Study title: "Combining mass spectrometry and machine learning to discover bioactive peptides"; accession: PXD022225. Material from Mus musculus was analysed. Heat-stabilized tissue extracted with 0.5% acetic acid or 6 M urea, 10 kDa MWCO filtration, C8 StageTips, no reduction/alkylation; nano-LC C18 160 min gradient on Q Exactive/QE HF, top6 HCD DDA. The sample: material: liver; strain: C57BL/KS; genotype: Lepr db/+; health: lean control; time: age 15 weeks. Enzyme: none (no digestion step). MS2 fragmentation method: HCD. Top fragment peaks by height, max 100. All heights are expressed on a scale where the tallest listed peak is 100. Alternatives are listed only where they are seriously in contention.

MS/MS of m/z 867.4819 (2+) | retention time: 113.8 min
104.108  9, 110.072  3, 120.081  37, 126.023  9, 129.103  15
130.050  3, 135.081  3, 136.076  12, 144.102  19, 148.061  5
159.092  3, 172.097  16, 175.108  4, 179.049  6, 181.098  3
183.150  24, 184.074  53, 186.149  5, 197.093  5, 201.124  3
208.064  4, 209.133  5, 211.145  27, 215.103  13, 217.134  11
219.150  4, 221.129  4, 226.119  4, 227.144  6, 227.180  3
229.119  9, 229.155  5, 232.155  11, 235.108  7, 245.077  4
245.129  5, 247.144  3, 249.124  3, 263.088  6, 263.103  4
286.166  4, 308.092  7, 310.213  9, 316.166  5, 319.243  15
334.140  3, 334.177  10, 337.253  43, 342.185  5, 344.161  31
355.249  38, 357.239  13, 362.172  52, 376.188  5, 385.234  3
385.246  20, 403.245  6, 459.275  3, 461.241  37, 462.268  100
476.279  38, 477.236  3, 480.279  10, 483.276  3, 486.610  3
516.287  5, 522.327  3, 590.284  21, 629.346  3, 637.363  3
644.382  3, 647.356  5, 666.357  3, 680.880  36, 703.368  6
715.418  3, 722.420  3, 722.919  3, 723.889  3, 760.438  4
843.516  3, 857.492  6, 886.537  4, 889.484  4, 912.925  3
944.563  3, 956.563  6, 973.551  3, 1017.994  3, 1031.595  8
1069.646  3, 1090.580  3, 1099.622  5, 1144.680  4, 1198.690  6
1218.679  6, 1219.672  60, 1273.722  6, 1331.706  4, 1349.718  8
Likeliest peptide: [Acetyl]-ATFVELSTKAKMPLVG
Match confidence: low, 50%
Could also be: [Acetyl]-ATFVELSTKAKMPIVG - low, 50%
Observed mass: 1732.949 Da
Labelled peaks, taking the likeliest candidate: 175.108 y2, 385.246 y4, 516.287 y5, 644.382 y6, 715.418 y7, 843.516 y8, 944.563 y9, 1031.595 y10, 1144.680 y11, 1273.722 y12, 637.363 y12^2, 760.438 y14^2, 215.103 b2, 362.172 b3, 461.241 b4, 590.284 b5, 703.368 b6, 1090.580 b10, 1218.679 b11, 1349.718 b12, 723.889 b13^2, 197.093 b2-18, 344.161 b3-18, 1331.706 b12-18, 666.357 b12-18^2, 334.177 a3, 310.213 int(PLV), 342.185 int(MPL), 376.188 int(FVE), 459.275 int(KAKM), 477.236 int(TFVE), 120.081 F immonium